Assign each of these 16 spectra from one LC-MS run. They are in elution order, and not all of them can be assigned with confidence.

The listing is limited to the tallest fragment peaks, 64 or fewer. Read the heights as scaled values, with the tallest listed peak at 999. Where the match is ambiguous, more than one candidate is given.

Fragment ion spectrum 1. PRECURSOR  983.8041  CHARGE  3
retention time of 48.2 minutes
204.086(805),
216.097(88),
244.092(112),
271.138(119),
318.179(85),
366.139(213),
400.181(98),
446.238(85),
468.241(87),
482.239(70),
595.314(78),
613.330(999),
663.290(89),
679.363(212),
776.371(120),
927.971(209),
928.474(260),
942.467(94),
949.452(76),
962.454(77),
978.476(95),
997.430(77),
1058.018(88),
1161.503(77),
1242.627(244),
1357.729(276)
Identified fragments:
y4 318.179
y6 +GA 446.238
y8 +GC(cam) 663.290
y9 +L 776.371
b2 +NT 216.097
b8 942.467
Proposed sequence: NTNVLREDKIFNEM(ox)EAHDLGC(cam)GAGGGK selected as M+1, probability 55%; alternatively another sequence or form, probability 45%

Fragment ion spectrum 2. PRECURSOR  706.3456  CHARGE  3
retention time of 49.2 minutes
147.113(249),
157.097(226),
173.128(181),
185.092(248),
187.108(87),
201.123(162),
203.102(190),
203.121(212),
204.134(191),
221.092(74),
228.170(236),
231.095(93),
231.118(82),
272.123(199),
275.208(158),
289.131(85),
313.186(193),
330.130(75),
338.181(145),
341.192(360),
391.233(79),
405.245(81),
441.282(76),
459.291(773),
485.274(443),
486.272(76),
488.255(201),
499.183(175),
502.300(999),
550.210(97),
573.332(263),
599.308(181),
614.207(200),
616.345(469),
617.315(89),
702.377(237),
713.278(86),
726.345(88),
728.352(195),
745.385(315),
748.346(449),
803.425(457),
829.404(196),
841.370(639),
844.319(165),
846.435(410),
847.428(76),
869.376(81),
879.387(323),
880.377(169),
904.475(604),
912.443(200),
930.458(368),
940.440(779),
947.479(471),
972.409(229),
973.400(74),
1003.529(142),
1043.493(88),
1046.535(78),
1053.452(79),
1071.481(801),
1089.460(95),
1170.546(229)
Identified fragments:
y1 +K 147.113
y3 +SK(carb) 405.245
y4 +P 502.300
y5 +N 616.345
y6 +E 745.385
y7 +T 846.435
y8 +T 947.479
y9 +V 1046.535
b2 +VK 228.170
b3 +Y 391.233
b6 +GYD 726.345
b7 +D 841.370
b8 +V 940.440
b9 +M 1071.481
b10 +V 1170.546
y4-NH3 485.274
y5-NH3 599.308
y6-NH3 728.352
y7-NH3 829.404
y8-NH3 930.458
a8 912.443
a9 1043.493
int(PS-CO) 157.097
int(VT-CO) 173.128
int(PS) 185.092
int(VT) 201.123
int(TT) 203.102
int(VM-CO) 203.121
int(YG) 221.092
int(TE) 231.095
int(VM) 231.118
int(DDV) 330.130
int(YGYD) 499.183
Proposed sequence: VKYGYDDVMVTTENPSK(carb)K, probability 90%
Theoretical neutral mass: 2116.0147 Da; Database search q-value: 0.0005; Protein's organism: Dreissena polymorpha; Residues the ladder does not order: V1-K2, G4-D6, S16-K17

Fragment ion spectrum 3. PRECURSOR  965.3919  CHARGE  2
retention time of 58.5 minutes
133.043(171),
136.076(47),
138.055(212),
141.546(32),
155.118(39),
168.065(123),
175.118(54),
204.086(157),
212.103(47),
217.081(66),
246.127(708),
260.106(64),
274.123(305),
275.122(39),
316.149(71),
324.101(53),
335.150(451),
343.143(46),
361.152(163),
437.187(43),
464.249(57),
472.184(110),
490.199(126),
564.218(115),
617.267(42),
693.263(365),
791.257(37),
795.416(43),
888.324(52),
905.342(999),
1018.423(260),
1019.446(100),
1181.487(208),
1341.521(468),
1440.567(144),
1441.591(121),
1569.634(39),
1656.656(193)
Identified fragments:
y1 +R 175.118
y2 +C(cam) 335.150
y4 +ND 564.218
y5 +E 693.263
y7 +PD 905.342
y8 +L 1018.423
y9 +Y 1181.487
y10 +C(cam) 1341.521
y11 +V 1440.567
y12 +E 1569.634
y13 +S 1656.656
b2 +C(pam)V 274.123
b3 +S 361.152
b4 +E 490.199
y6-NH3 791.257
y7-NH3 888.324
b3-H2O 343.143
b4-H2O 472.184
a2 246.127
int(SE) 217.081
int(VC(cam)) 260.106
int(VSE) 316.149
int(C(cam)Y) 324.101
int(C(cam)YL) 437.187
C(cam) immonium 133.043
Y immonium 136.076
Proposed sequence: C(pam)VSEVC(cam)YLPDENDC(cam)R, probability 75%; alternatively another sequence or form, probability 25%

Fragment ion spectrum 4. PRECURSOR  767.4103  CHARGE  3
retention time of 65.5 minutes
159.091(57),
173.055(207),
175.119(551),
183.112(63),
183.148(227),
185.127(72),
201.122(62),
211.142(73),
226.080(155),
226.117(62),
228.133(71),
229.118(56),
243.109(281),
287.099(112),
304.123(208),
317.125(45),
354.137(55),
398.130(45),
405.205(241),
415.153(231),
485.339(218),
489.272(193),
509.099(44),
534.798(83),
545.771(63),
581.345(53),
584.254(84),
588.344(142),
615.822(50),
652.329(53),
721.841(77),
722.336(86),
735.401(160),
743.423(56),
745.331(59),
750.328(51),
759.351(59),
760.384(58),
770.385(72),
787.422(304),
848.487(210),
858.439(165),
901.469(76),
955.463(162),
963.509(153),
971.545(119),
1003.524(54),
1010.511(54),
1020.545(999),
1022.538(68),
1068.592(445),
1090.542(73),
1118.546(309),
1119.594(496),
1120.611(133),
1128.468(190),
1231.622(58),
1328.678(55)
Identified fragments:
y4 485.339
y6 +EE 743.423
y7 +D 858.439
y8 +I 971.545
y9 +P 1068.592
y9²⁺ 534.798
b2 +LA 185.127
b9 955.463
b10 +Y 1118.546
b11 +I 1231.622
b12 +P 1328.678
b14-NH3²⁺ 770.385
a10 1090.542
Proposed sequence: LAMFVHAQGYIPIDEEPIKK selected as M+1, probability 90%
Theoretical neutral mass: 2298.2082 Da; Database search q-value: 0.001; Protein's organism: Dreissena polymorpha; Residues the ladder does not order: L1-A2, M3-G9, P17-K20

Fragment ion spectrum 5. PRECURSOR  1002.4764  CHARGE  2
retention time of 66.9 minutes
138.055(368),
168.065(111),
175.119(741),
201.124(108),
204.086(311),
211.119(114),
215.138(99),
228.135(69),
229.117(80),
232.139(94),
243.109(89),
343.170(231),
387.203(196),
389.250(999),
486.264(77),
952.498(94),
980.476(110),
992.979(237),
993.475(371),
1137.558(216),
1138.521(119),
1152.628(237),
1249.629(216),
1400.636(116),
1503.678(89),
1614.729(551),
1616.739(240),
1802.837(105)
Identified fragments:
y1 +R 175.119
y3 +TL 389.250
y8 952.498
y10 +SL 1152.628
b3 +ARD 343.170
b12 1400.636
b14 +VD 1614.729
y4-H2O 486.264
b2-NH3 211.119
precursor-H2O²⁺ 992.979
precursor-NH3²⁺ 993.475
int(SL) 201.124
int(TL) 215.138
Proposed sequence: ARDYC(cam)GQSLSYVVDTLR selected as M+1, probability 75%; alternatively another sequence or form, probability 25%

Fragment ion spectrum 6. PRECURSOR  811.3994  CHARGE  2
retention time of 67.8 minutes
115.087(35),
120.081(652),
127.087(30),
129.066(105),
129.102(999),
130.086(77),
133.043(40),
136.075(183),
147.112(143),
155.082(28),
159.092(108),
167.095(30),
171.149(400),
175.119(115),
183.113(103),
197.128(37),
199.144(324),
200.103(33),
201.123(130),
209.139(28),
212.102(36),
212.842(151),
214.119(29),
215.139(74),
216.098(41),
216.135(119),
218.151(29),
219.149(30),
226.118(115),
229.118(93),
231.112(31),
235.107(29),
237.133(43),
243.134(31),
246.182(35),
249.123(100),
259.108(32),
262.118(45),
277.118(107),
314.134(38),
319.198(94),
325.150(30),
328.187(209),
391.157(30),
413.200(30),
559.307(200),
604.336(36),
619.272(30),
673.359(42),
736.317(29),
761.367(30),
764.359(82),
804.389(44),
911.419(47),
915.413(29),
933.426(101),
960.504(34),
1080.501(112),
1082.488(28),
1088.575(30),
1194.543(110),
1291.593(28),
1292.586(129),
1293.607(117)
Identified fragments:
y1 +K 147.112
y2 +V 246.182
y5 +PTD 559.307
y6 +N 673.359
y7 +M 804.389
y8 +E 933.426
y9 +F 1080.501
y10 +N 1194.543
y11 +V 1293.607
y13²⁺ +VE 761.367
b2 +VV 199.144
b3 +E 328.187
y1-H2O 129.102
y1-NH3 130.086
y8-H2O 915.413
a2 171.149
int(VE-CO) 201.123
int(NP) 212.102
int(VN) 214.119
int(VE) 229.118
int(FE-CO) 249.123
int(FE-H2O) 259.108
int(NF) 262.118
int(FE) 277.118
int(PTD) 314.134
int(PTDV) 413.200
F immonium 120.081
Proposed sequence: VVEVNFEMNPTDVK selected as M+1, probability 99%
Theoretical neutral mass: 1619.7865 Da; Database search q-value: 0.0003; Protein's organism: Dreissena polymorpha; Residues the ladder does not order: P10-D12

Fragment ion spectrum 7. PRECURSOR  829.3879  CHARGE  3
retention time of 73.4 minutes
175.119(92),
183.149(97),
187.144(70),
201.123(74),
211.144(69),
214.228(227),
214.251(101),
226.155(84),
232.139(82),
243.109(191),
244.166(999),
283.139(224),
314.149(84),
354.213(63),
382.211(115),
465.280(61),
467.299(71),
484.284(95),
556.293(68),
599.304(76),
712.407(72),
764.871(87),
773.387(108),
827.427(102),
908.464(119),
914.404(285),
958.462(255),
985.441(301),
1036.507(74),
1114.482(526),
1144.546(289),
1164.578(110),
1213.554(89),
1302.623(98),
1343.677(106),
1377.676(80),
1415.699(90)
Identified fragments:
y4 484.284
y5 +D 599.304
y6 +I 712.407
y7 +D 827.427
y8 +M 958.462
y9 +W 1144.546
b5 556.293
b9 914.404
b10 +A 985.441
b11 +E 1114.482
b12 +V 1213.554
Proposed sequence: FSLHAGDDAAEVQWMDIDHSLK selected as M+1, probability 99%
Theoretical neutral mass: 2484.1380 Da; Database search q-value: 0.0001; Protein's organism: Dreissena polymorpha; Residues the ladder does not order: F1-A5, G6-A9, H19-K22

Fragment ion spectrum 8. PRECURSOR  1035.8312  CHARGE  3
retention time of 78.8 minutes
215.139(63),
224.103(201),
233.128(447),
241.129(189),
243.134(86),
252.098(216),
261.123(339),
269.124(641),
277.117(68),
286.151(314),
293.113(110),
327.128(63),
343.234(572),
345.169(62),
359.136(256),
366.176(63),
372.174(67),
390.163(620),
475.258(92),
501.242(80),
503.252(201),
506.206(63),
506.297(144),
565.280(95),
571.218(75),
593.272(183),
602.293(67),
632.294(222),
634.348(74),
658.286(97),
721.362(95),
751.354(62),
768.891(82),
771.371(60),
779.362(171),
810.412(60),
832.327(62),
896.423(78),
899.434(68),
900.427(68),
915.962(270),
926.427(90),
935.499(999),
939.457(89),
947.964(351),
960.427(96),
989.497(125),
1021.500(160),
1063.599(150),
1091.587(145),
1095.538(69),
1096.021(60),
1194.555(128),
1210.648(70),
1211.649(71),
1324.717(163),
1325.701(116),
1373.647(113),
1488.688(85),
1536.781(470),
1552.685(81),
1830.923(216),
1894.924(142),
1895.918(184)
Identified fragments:
y3 +PVK 343.234
y4 +Y 506.297
y6 +GA 634.348
y9 +PGF 935.499
y10 +K 1063.599
y11 +F 1210.648
y12 +N 1324.717
y14 +PD 1536.781
y14²⁺ 768.891
y16²⁺ +NM(ox) 899.434
y17 +P 1894.924
y17²⁺ 947.964
y18²⁺ +F 1021.500
b2 +K(carb)N 286.151
y17-CH4SO 1830.923
y17-CH4SO²⁺ 915.962
y17-NH3²⁺ 939.457
y18-CH4SO²⁺ 989.497
b2-NH3 269.124
b3-NH3 366.176
b5-NH3 658.286
b6-NH3 771.371
b7-NH3 900.427
b9-NH3 1194.555
b12-NH3 1552.685
int(EI-CO) 215.139
int(PY-CO) 233.128
int(EI) 243.134
int(PY) 261.123
int(EF) 277.117
int(YE) 293.113
int(PDN) 327.128
int(PNM(ox)) 359.136
int(EIE) 372.174
int(PYE) 390.163
int(PYEI) 503.252
int(FPNM(ox)) 506.206
int(PNM(ox)PD) 571.218
int(PGFGAY) 593.272
int(PDNFK) 602.293
int(PYEIE) 632.294
int(PYEIEF) 779.362
y11 isotope 1211.649
y17 isotope 1895.918
Proposed sequence: K(carb)NPYEIEFFPNM(ox)PDNFKPGFGAYPVK, probability 35%; alternatively (carb)-KNPYEIEFFPNM(ox)PDNFKPGFGAYPVK, probability 5%; alternatively another sequence or form, probability 60%
Same sequence; the site is what is uncertain.

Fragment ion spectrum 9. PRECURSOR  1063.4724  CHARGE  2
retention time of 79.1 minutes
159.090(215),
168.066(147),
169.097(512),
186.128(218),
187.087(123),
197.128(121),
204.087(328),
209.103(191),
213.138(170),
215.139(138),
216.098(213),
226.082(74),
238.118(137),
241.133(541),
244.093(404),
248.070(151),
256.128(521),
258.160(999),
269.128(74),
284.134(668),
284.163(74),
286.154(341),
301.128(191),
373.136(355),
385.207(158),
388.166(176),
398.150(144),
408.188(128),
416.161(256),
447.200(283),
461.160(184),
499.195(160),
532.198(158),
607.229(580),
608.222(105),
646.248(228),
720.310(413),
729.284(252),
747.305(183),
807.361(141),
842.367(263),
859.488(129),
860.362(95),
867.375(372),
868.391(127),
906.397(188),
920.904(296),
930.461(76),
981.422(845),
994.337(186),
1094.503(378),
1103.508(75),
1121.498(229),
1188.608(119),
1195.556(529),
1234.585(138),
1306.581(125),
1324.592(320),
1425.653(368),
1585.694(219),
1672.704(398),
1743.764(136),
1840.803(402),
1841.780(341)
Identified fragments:
y3 +HAG 284.134
y4 +Y 447.200
y5 +C(cam) 607.229
y6 +L 720.310
y7 +F 867.375
y8 +N 981.422
y9 +I 1094.503
y10 +T 1195.556
y11 +E 1324.592
y12 +T 1425.653
y13 +C(cam) 1585.694
y14 +S 1672.704
y15 +A 1743.764
y16 +P 1840.803
y16²⁺ 920.904
b2 +WV 286.154
y11-H2O 1306.581
a2 258.160
int(PA) 169.097
int(VP) 197.128
int(HA) 209.103
int(TI) 215.139
int(PAS-H2O) 238.118
int(SC(cam)) 248.070
int(PAS) 256.128
int(YH) 301.128
int(PASC(cam)) 416.161
int(C(cam)YH) 461.160
int(C(cam)YHA) 532.198
int(PASC(cam)TE) 646.248
W immonium 159.090
Proposed sequence: WVPASC(cam)TETINFLC(cam)YHAG, probability 75%; alternatively another sequence or form, probability 25%

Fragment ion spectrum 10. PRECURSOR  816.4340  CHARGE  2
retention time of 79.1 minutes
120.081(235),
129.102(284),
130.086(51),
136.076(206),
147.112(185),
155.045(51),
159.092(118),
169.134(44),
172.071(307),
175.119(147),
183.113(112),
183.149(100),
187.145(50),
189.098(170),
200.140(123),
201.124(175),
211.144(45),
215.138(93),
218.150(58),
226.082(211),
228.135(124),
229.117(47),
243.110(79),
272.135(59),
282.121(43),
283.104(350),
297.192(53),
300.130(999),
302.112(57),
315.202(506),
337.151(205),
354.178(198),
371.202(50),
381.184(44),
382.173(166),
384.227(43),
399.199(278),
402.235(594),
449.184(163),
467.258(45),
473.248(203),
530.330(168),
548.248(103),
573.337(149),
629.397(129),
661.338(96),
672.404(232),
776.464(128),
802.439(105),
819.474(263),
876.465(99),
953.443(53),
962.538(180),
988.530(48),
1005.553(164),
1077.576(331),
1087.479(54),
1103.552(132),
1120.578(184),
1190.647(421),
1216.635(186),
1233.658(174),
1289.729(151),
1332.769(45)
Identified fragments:
y1 +K 147.112
y2 +A 218.150
y3 +P 315.202
y4 +S 402.235
y5 +K(carb) 573.337
y6 +V 672.404
y7 +F 819.474
y8 +W 1005.553
y9 +D 1120.578
y10 +L 1233.658
b2 +GN 172.071
b3 +Q 300.130
b4 +V 399.199
y1-H2O 129.102
y1-NH3 130.086
y2-H2O 200.140
y2-NH3 201.124
y3-H2O 297.192
y4-H2O 384.227
y7-NH3 802.439
y8-NH3 988.530
y9-NH3 1103.552
y10-NH3 1216.635
b2-NH3 155.045
b3-H2O 282.121
b3-NH3 283.104
b4-H2O 381.184
b4-NH3 382.173
a3 272.135
a4 371.202
int(QV) 228.135
int(LD) 229.117
int(NQ) 243.110
int(DW) 302.112
int(DWF) 449.184
int(DWFV) 548.248
F immonium 120.081
W immonium 159.092
Proposed sequence: GNQVLDWFVK(carb)SPAK, probability 90%
Theoretical neutral mass: 1630.8467 Da; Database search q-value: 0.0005; Protein's organism: Dreissena polymorpha; Residues the ladder does not order: G1-N2

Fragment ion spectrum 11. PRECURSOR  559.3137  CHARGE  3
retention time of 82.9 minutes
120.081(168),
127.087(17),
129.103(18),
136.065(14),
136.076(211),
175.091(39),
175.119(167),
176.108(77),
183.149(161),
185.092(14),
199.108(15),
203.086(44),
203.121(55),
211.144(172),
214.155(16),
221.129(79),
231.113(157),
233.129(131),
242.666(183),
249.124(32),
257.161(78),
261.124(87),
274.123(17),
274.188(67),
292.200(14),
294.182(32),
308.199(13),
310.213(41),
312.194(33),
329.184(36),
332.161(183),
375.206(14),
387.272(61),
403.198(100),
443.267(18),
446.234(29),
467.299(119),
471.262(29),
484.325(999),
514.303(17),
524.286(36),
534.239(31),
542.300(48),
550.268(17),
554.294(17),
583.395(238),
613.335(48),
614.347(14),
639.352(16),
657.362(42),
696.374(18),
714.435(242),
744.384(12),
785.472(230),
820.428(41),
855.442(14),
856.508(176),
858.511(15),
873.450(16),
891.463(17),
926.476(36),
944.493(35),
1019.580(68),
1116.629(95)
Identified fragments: no assignments
Proposed sequence: unidentified

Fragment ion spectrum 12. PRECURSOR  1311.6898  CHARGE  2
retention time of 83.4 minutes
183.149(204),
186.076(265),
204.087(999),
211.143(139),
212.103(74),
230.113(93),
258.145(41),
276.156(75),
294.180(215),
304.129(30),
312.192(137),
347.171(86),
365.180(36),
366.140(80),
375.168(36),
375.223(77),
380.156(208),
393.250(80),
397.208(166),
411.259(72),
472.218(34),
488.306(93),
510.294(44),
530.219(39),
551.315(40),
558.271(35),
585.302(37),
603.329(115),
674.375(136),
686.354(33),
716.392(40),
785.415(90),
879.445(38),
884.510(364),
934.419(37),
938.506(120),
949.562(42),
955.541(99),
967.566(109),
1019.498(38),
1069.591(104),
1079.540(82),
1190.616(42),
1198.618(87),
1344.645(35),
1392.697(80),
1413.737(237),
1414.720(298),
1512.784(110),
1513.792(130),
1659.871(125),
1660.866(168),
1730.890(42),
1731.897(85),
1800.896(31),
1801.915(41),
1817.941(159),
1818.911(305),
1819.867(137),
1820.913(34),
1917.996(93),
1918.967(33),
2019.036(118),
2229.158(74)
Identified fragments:
y2 +EK 276.156
y3 +V 375.223
y4 +I 488.306
y5 +D 603.329
y6 +A 674.375
y8 +PI 884.510
y9 +A 955.541
y10 +N 1069.591
y11 +E 1198.618
y13 +TN(deam) 1414.720
y14 +V 1513.792
y15 +F 1660.866
y16 +A 1731.897
y17 +S 1818.911
y18 +V 1917.996
y21 +PIT 2229.158
b3 +AGT 230.113
b20 2019.036
y2-H2O 258.145
y9-NH3 938.506
y17-H2O 1800.896
y17-NH3 1801.915
b3-H2O 212.103
b4-H2O 375.168
b5-H2O 472.218
b6-H2O 585.302
b7-H2O 686.354
b8-H2O 785.415
int(PI-CO) 183.149
int(PI) 211.143
int(PIT-H2O) 294.180
int(PIT) 312.192
int(PIAD) 397.208
int(PITV) 411.259
int(PIADI) 510.294
Proposed sequence: AGTYPITVSAFVTN(deam)ENAPIADIVEK selected as M+1, probability 85%; alternatively AGTYPITVSAFVTNENAPIADIVEK selected as M+2, probability 5%
Deamidation and a 13C precursor both add about 1 Da.
Theoretical neutral mass: 2620.3272 Da; Protein's organism: Dreissena polymorpha; Residues the ladder does not order: A1-T3, P5-T7, T13-N14, P18-I19, E24-K25

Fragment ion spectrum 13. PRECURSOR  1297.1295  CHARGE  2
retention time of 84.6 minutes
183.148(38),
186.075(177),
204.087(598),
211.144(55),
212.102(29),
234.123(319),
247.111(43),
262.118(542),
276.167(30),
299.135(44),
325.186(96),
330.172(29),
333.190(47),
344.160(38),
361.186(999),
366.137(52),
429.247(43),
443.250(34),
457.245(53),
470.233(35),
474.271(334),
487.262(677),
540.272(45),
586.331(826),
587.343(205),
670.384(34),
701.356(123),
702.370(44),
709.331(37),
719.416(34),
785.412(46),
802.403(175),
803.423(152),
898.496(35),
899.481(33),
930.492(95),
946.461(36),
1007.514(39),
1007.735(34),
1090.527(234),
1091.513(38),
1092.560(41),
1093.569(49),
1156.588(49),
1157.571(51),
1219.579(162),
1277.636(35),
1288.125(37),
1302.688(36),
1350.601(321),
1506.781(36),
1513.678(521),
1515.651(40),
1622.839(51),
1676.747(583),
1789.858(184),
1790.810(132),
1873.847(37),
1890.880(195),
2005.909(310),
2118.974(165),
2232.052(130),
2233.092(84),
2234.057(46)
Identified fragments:
y2 +TR 276.167
y4 +PN 487.262
y5 +V 586.331
y6 +D 701.356
y7 +T 802.403
y8 +K 930.492
y9 +C(cam) 1090.527
y10 +E 1219.579
y11 +M 1350.601
y12 +Y 1513.678
y13 +Y 1676.747
y14 +L 1789.858
y15 +T 1890.880
y16 +D 2005.909
y17 +L 2118.974
y18 +L 2232.052
b2 +NF 262.118
b3 +V 361.186
b4 +L 474.271
b6 +LD 702.370
b7 +T 803.423
b15²⁺ 946.461
y4-NH3 470.233
y15-NH3 1873.847
y19-NH3²⁺ 1157.571
b3-NH3 344.160
b4-NH3 457.245
b7-H2O 785.412
b8-H2O 898.496
b8-NH3 899.481
a2 234.123
a3 333.190
precursor-NH3²⁺ 1288.125
int(PN) 212.102
int(LLDT) 443.250
Proposed sequence: NFVLLDTLYYMEC(cam)KTDVPNTR selected as M+1, probability 99%
Theoretical neutral mass: 2591.2400 Da; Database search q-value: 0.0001; Protein's organism: Dreissena polymorpha; Residues the ladder does not order: N1-F2, P18-N19, T20-R21

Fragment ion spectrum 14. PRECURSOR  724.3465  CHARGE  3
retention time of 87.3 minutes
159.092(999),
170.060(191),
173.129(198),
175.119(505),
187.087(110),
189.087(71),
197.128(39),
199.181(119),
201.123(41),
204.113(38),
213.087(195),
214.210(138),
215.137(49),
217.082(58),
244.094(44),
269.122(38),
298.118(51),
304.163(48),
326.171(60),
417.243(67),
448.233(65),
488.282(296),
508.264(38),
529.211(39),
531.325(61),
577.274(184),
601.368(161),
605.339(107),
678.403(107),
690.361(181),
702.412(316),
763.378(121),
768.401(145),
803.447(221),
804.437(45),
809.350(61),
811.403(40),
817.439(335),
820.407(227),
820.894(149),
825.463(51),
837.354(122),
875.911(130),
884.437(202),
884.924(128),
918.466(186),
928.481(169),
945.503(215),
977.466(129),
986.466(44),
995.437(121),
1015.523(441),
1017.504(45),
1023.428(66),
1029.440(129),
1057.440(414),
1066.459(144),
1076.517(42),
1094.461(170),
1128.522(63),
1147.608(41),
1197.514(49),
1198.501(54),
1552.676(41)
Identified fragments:
y1 +R 175.119
y3 +C(cam)L 448.233
y4 +E 577.274
y5 +I 690.361
y6 +I 803.447
y7 +D 918.466
y8 +P 1015.523
y8²⁺ 508.264
y12²⁺ 763.378
y13²⁺ +N 820.407
b2 +SL 201.123
b9 1057.440
y13-H2O²⁺ 811.403
a2 173.129
a9 1029.440
int(PDI) 326.171
Proposed sequence: SLNC(cam)GNFLEVPDIIEC(cam)LR with a sodium ion in place of a proton (+21.982 Da); the site is not settled, probability 90%
Protein's organism: Dreissena polymorpha

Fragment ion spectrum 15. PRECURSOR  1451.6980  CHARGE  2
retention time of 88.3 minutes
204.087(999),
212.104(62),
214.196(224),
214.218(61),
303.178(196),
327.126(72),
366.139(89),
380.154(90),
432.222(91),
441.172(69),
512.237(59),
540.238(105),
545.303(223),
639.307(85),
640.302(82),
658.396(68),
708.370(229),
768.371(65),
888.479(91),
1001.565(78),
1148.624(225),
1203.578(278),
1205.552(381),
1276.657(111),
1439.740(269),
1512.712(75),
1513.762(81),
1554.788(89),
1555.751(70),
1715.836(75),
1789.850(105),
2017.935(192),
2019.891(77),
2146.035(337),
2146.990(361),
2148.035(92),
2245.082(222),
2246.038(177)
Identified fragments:
y2 +QR 303.178
y3 +E 432.222
y4 +I 545.303
y5 +I 658.396
y7 +TE 888.479
y8 +L 1001.565
y9 +F 1148.624
y11 +YQ 1439.740
y12 +D 1554.788
y17 2017.935
y19 +GA 2146.035
y20 +V 2245.082
b5-H2O 540.238
b6-H2O 639.307
b6-NH3 640.302
Proposed sequence: VNDQTVVGAGGDYADYQFLTEIIEQR selected as M+1, probability 90%
Theoretical neutral mass: 2900.3828 Da; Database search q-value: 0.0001; Residues the ladder does not order: V1-V6, G8-A9, G10-A14, Y16-Q17, T20-E21, Q25-R26

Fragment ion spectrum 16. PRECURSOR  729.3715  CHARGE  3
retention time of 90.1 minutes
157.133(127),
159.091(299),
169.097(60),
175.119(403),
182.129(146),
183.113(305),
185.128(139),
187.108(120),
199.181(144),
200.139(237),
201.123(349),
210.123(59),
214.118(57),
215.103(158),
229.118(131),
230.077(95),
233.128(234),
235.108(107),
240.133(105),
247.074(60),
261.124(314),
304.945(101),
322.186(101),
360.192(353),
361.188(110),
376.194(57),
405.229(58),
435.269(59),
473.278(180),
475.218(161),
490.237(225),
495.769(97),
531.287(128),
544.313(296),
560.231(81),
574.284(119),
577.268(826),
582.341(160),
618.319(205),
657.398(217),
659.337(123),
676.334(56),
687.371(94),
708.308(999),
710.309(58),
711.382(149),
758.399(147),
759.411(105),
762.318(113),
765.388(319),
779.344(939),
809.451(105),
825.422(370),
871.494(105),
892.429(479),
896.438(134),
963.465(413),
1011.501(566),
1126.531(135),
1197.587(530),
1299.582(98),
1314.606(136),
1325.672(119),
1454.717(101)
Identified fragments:
y1 +R 175.119
y2 +F 322.186
y3 +I 435.269
y4 +F 582.341
y5 +E 711.382
y6 +N 825.422
y7 +W 1011.501
y8 +W 1197.587
y13-H2O²⁺ 896.438
b2-H2O 210.123
a2 200.139
W immonium 159.091
Proposed sequence: QVM(ox)KNLEQWWNEFIFR selected as M+2, probability 85%; alternatively another sequence or form, probability 15%
Theoretical neutral mass: 2183.0622 Da; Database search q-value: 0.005; Protein's organism: Dreissena polymorpha; Residues the ladder does not order: Q1-Q8

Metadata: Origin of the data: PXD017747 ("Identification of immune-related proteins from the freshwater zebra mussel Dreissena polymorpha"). In terms of species, the sample is from Dreissena polymorpha. The study looks for immune proteins of the zebra mussel Dreissena polymorpha by exposing pooled hemolymph ex vivo for 4 h to the protozoan Cryptosporidium parvum or to RNA poly I:C (a virus mimic), against unexposed controls. Hemocytes and plasma were analysed separately by label-free shotgun proteomics, with five replicates per condition and compartment. Peptides were generated by digestion with trypsin. Instrument | Q Exactive HF.